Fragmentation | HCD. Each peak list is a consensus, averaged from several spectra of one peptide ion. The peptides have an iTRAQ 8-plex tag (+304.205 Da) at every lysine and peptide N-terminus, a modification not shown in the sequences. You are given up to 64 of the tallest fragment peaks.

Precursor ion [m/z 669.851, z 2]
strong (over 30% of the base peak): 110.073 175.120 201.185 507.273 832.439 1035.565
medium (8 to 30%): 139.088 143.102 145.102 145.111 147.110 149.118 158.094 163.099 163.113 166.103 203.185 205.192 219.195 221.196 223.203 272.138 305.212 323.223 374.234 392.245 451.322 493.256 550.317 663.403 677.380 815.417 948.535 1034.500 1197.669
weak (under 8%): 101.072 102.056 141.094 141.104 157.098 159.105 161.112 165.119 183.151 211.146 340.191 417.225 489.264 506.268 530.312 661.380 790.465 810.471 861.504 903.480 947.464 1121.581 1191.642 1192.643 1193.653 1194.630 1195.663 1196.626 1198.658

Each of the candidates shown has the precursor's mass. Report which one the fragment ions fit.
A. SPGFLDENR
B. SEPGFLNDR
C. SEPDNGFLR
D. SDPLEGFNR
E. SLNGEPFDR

The answer is D. The b and y ion matches total 3 for A, 3 for B, 3 for C, 7 for D and 3 for E.

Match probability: 99%
Assignments: y7 (832.439) | b2 (507.273) | y1 (175.120) | y4 (493.256) | b1 (392.245) | y1-NH3 (158.094) | y2-NH3 (272.138) | whole tag (305.212) | y7-NH3 (815.417) | b2-H2O (489.264) | imm E (102.056) | internal PLE (340.191) | y8 (947.464) | b6 (903.480)